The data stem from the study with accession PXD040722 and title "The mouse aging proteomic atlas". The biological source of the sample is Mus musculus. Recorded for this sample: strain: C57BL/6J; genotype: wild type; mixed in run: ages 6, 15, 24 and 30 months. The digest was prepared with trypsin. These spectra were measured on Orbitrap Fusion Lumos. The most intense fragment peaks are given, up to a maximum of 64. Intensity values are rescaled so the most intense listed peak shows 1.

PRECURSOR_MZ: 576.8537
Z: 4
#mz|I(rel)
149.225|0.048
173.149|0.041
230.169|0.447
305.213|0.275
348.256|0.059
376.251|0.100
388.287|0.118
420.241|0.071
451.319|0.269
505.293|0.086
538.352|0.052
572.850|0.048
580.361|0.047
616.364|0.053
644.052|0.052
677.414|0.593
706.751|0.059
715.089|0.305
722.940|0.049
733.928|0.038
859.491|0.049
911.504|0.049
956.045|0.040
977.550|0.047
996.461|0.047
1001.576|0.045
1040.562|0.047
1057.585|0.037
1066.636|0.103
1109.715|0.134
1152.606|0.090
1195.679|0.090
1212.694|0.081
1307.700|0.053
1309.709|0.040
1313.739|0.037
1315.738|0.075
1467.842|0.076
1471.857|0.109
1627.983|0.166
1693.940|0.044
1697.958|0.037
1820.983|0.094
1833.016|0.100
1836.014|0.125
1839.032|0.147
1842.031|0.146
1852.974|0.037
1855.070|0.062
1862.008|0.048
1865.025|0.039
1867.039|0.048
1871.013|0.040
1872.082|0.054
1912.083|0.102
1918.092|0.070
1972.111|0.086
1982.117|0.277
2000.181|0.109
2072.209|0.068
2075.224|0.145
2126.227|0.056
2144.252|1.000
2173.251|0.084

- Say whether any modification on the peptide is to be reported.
  Yes. Modification(s): a TMTpro tag on the N-terminus, a TMTpro tag on K3, a TMTpro tag on K6 and a TMTpro tag on K9.

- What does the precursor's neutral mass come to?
  2303.386 Da, where the mass equals 4 times (m/z − 1.00728).

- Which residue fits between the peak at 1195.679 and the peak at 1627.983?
  Difference 432.304, in line with lysine (K) with a TMTpro tag (residue mass 432.302).

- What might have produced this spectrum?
  [+304.2071]-AEK[+304.2071]EEK[+304.2071]PEK[+304.2071]
Probability: 0.99
Other contenders: none

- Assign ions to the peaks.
  305.213 intact tag; 348.256 a1; 376.251 b1; 451.319 y1; 505.293 b2; 580.361 y2; 677.414 y3; 1066.636 b4; 1109.715 y4; 1195.679 b5; 1627.983 b6

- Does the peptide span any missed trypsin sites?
  Cleavage did not occur after K3; the total is 1.

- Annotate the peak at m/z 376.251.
  m/z: 376.251 | Ion: b1 | Description: the first residue (A), charge 1+